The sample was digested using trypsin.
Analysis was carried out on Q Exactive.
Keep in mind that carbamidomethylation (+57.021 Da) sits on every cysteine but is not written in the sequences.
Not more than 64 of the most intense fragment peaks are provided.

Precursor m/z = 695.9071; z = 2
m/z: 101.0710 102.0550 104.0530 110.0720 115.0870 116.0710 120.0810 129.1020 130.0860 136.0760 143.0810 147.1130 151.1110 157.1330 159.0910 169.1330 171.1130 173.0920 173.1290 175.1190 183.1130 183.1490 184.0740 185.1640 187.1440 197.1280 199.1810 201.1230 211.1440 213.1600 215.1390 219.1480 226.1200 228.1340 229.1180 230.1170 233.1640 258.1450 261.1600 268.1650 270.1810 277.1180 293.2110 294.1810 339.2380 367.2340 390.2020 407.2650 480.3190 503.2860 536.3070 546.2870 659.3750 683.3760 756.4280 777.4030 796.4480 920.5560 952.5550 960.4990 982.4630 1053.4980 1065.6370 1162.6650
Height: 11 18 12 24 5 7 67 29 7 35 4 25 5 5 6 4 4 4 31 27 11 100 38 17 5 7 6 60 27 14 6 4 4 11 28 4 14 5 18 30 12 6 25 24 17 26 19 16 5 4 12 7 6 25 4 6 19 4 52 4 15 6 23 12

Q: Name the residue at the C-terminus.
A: Lysine, symbol K.

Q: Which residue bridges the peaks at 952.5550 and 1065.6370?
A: The gap comes to 113.0820. The residue that fits is leucine or isoleucine (L/I), residue mass 113.0841.

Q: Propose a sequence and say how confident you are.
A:
- VEPLGVLFELFK 90%

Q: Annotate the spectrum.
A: imm F 120.0810, a2 201.1230, y8 952.5550, int. PLG 268.1650, y1-18 129.1020, b2 229.1180, int. PLGV 367.2340, y1 147.1130, y5 683.3760, y2 294.1810, y9 1065.6370, int. LFE 390.2020, imm E 102.0550, y3 407.2650, int. LGV 270.1810, y4 536.3070, y1-17 130.0860, int. PLGVL 480.3190, int. LFEL 503.2860

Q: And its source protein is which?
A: Serine/threonine-protein kinase MEC1 (mus-9, A7UVV8), residues 889 to 900.

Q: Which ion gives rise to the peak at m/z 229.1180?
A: m/z 229.1180 is identified as b2, representing the first 2 residues (VE), charge 1+.

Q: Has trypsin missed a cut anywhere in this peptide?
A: Missed sites: 0.

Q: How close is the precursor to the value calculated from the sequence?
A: The m/z calculates to 695.9027, so the error is +6.4 ppm.